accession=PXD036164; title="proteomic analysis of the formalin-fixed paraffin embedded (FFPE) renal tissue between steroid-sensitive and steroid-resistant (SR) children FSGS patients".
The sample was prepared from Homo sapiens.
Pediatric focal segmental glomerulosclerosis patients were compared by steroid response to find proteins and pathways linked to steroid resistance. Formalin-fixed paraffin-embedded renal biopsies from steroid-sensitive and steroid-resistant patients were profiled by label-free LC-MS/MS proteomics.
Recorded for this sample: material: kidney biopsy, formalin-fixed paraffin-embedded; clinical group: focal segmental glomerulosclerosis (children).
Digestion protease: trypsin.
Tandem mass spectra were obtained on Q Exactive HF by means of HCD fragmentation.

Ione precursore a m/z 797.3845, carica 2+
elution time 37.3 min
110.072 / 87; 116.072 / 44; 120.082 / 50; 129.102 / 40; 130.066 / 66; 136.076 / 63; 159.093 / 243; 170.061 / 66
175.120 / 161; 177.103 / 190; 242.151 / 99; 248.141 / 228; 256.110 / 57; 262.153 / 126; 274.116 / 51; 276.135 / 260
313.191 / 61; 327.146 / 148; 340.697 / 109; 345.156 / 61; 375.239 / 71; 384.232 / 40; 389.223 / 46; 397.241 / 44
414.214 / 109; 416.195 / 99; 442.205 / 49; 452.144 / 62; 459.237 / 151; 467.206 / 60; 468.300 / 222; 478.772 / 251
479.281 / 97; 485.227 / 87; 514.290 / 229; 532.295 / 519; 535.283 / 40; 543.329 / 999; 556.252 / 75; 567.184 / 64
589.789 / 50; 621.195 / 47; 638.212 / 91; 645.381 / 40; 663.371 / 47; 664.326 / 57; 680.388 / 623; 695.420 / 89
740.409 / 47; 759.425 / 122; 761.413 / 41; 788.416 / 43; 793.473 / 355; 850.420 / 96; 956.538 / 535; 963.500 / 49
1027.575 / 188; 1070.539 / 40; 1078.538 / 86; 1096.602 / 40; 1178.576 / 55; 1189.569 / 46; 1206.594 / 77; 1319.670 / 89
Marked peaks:
ion	m/z
y5	543.329
y6	680.388
y8	956.538
y7	793.473
y8²⁺	478.772
immonium W	159.093
y9²⁺	514.290
y9	1027.575
y1	175.120
b3-H2O	327.146
y2	262.153
internal YLH	414.214
b4	416.195
immonium H	110.072
y3	375.239
immonium Y	136.076
b3	345.156
b2-H2O	256.110
y10	1178.576
y10²⁺	589.789
y7²⁺	397.241
Candidate peptides: {"WSAAC[+47.9847]AYLHPALSR": "90%"}
Calculated mass: 1592.7406 Da
Mass error: +8.7 ppm
Intensity explained: 54%
Source protein: Choline dehydrogenase, mitochondrial (CHDH, Q8NE62)
Residues the ladder does not order: W1-A3, P10-A11